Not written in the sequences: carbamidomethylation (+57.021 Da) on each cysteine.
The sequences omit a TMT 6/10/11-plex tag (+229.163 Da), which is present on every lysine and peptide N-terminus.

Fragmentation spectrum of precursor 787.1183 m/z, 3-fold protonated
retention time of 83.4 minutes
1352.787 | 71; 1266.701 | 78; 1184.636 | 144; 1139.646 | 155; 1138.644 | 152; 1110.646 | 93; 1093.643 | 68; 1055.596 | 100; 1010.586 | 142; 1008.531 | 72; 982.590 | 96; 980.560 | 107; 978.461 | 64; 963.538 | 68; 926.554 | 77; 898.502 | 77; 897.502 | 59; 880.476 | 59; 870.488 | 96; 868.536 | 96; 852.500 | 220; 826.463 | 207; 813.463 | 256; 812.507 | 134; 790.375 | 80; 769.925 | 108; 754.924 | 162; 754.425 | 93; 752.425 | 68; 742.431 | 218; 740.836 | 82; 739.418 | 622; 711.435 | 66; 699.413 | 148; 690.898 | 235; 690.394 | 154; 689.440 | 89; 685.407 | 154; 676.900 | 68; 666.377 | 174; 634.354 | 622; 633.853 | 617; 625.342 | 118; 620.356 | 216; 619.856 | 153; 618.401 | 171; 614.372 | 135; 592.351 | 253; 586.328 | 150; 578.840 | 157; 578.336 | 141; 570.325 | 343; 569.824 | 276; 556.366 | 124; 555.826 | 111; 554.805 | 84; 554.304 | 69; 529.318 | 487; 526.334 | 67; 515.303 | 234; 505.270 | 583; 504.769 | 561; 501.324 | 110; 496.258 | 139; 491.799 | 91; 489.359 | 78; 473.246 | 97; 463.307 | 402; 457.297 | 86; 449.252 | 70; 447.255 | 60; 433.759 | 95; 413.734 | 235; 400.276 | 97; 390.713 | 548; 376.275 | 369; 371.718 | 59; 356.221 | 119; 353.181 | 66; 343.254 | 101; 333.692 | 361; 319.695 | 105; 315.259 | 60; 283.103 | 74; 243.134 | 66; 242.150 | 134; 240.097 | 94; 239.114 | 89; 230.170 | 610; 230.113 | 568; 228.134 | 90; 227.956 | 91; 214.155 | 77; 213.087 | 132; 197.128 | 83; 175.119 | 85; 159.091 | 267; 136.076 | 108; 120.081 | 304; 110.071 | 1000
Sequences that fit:
  IRPDDALQQLQIFESK (almost certain)
Matched intensity: 41%; Bonds covered: 13 of 15; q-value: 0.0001; Measured neutral mass: 2358.333 Da; Residues the ladder does not order: R2-D4
Ions assigned: 376.275 y1, 463.307 y2, 592.351 y3, 739.418 y4, 852.500 y5, 980.560 y6, 1093.643 y7, 343.254 b1, 711.435 b4, 356.221 b4++, 826.463 b5, 413.734 b5++, 897.502 b6, 449.252 b6++, 1010.586 b7, 1138.644 b8, 569.824 b8++, 1266.701 b9, 633.853 b9++, 690.394 b10++, 754.425 b11++, 963.538 y6-NH3, 666.377 y9-H2O++, 880.476 b6-NH3, 625.342 b9-NH3++, 315.259 a1, 982.590 a7, 1110.646 a8, 120.081 imm. F, 230.170 whole tag, 570.325 b8++ iso1, 634.354 b9++ iso1, 690.898 b10++ iso1, 754.924 b11++ iso1, 1139.646 b8 iso1

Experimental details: The sample was sourced from Drosophila melanogaster. The peptides result from digestion with trypsin. Acquired on Orbitrap Fusion with HCD.